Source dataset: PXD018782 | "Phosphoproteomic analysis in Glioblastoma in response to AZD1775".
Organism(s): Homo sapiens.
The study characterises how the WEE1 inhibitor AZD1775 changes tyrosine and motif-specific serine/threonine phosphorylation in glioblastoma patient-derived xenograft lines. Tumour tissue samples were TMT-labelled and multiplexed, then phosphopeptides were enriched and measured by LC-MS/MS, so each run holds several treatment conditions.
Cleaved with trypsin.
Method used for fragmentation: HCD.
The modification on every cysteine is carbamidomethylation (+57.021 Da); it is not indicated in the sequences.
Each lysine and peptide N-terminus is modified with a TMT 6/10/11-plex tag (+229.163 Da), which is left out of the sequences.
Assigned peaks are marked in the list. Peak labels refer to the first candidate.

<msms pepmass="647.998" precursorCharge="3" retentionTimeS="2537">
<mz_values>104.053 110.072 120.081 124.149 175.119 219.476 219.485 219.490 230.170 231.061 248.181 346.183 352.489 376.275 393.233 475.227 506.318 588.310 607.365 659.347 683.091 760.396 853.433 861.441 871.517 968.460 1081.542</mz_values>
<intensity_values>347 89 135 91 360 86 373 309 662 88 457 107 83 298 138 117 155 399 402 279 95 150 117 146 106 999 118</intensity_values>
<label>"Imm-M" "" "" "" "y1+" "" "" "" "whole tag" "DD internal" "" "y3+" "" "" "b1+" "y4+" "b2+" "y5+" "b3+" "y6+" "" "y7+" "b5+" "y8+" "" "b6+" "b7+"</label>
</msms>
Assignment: YLTMDDLTTALEGNR (near certain, 99%)
Modifications: only the fixed ones
Chemical formula: C80[13C]4H137N20[15N]O29S
Monoisotopic mass: 1940.9716 Da
Share of listed intensity explained: 68%
Cleavages seen: 12 of 14
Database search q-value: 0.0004
Protein: Branched-chain-amino-acid aminotransferase, cytosolic (BCAT1, P54687)
Species: Homo sapiens